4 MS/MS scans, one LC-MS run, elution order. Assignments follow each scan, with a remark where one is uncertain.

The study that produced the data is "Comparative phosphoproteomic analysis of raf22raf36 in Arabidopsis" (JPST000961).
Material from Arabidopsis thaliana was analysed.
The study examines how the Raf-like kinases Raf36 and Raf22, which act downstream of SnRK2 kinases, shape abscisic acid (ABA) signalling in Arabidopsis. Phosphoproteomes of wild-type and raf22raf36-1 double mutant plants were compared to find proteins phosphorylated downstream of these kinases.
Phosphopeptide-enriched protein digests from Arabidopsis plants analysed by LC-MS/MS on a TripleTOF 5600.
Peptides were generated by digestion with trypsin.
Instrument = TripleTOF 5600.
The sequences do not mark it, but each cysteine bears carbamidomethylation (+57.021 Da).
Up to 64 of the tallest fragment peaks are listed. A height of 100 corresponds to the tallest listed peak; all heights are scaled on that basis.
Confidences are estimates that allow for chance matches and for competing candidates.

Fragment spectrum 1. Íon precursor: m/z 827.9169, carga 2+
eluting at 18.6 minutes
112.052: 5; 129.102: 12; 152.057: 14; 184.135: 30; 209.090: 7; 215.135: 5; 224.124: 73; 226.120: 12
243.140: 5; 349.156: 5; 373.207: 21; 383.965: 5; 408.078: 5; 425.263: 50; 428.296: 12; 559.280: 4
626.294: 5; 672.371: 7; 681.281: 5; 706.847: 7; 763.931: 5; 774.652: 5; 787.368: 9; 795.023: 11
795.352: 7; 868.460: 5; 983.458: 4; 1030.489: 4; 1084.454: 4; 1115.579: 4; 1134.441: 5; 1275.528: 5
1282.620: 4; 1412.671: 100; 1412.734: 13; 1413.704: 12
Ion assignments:
y3: 373.21
y5: 559.28
y6: 672.37
y7: 787.37
y13: 1412.67
y13++: 706.85
b2: 243.14
b8: 868.46
b9: 983.46
b12: 1282.62
y1-H2O: 129.10
b2-NH3: 226.12
Best candidate: NKPNATIEDLGEPEK
Match confidence: high
Other contenders: n/a
Backbone bonds with an ion: 5 of 14
From protein: PsbP domain-containing protein 6, chloroplastic (PPD6, Q9LXX5)
Taxon: Arabidopsis thaliana
Observed mass: 1653.819 Da
Peptide ends: one end was not made by the enzyme
Residues the ladder does not order: N1-K2, P3-E8, G11-E12, P13-K15

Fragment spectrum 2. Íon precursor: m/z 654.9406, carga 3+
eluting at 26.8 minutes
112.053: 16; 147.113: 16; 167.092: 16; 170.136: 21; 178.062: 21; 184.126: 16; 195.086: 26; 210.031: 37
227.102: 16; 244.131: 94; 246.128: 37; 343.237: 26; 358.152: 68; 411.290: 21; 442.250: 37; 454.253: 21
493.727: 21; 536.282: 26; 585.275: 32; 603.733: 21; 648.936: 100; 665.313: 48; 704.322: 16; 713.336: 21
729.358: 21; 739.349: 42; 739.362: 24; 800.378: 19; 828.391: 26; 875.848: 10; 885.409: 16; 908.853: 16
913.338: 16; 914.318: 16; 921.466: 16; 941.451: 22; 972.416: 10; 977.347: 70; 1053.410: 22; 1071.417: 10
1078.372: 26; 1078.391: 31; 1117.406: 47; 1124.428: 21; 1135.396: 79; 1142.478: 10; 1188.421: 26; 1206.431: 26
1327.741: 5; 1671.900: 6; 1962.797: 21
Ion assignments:
y3++: 167.09
y9: 1071.42
y9-H2O: 1053.41
Best candidate: LVEGSCPFEGCNYDSAR selected as M+2
Match confidence: low
Other contenders: VAHFCSM(+15.99)CGPKFCSMK - very low; LVEGSCPFEGCN(+0.98)YDSAR selected as M+1 - very low
Observed mass: 1961.800 Da (M+2 peak)

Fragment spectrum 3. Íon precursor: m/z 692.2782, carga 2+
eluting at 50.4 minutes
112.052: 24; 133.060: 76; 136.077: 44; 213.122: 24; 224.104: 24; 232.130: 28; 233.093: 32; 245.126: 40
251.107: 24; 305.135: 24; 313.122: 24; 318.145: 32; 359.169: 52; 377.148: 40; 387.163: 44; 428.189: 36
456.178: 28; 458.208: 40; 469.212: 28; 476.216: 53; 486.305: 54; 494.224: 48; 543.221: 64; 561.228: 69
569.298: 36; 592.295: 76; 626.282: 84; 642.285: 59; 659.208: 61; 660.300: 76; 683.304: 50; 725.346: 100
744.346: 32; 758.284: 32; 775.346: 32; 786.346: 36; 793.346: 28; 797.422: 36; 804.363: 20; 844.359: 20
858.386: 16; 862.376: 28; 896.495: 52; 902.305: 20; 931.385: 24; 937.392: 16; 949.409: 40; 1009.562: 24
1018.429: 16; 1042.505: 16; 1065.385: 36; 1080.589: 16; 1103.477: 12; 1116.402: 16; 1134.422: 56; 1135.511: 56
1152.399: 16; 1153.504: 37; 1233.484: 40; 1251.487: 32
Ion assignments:
y1: 133.06
y2: 232.13
y6: 626.28
y7: 725.35
y10: 1042.51
b6: 659.21
b7: 758.28
b9: 902.31
b10: 1065.39
b11: 1152.40
b12: 1251.49
b6-H3PO4: 561.23
b7-H3PO4: 660.30
b9-H3PO4: 804.36
b11-H2O: 1134.42
b12-H3PO4: 1153.50
b12-H2O: 1233.48
internal PGY: 318.15
imm. Y: 136.08
Best candidate: SSS(+79.97)PGYVGSYSVN
Match confidence: low
Other contenders: S(+79.97)SSPGYVGSYSVN - very low; SS(+79.97)SPGYVGSYSVN - very low
Observed mass: 1382.542 Da

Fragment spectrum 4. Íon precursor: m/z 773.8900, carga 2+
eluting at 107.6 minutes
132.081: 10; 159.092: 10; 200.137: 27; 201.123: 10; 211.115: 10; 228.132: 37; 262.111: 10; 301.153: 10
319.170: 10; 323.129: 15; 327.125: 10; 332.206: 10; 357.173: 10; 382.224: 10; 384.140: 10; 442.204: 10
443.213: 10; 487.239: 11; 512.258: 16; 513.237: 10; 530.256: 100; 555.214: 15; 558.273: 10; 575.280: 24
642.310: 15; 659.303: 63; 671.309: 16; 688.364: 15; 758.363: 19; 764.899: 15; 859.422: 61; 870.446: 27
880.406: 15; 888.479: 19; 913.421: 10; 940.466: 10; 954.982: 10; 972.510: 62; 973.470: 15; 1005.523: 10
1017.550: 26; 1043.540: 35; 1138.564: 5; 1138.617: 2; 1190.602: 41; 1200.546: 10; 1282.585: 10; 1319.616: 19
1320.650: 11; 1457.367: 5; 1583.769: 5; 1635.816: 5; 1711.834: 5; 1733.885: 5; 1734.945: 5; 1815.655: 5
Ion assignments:
y3: 319.17
y5: 530.26
y6: 659.30
y7: 758.36
y8: 859.42
y9: 972.51
y10: 1043.54
y11: 1190.60
y12: 1319.62
b2: 228.13
b3: 357.17
b5: 575.28
b6: 688.36
b8: 888.48
b9: 1017.55
y3-H2O: 301.15
y5-NH3: 513.24
b2-NH3: 211.12
b5-NH3: 558.27
b8-H2O: 870.45
a2: 200.14
prec-H2O++: 764.90
internal TV: 201.12
internal PNN(+0.98): 327.13
Best candidate: NLEFALTVEPNN(+0.98)GK
Match confidence: high
Other contenders: NLEFALTVEPN(+0.98)NGK - very low
Backbone bonds with an ion: 9 of 13
Observed mass: 1545.765 Da
Residues the ladder does not order: N1-L2, P10-N11, N12-K14